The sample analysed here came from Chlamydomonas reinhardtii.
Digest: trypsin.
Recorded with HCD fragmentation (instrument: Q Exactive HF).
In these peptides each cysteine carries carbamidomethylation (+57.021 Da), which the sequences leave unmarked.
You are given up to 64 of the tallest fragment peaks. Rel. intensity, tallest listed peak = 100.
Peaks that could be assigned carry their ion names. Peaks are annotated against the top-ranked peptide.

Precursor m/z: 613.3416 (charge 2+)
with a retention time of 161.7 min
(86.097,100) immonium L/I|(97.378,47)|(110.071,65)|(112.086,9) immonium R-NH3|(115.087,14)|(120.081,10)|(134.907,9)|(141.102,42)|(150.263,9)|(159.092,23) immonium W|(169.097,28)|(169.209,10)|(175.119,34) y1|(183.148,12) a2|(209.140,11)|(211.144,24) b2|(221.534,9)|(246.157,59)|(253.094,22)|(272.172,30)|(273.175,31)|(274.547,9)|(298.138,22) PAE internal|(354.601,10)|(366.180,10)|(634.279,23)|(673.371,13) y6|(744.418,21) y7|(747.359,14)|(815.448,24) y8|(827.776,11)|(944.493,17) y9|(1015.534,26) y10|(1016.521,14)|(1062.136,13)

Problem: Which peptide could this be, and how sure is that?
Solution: LPAEAAAWAGLR, 99%

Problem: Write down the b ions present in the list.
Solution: b2.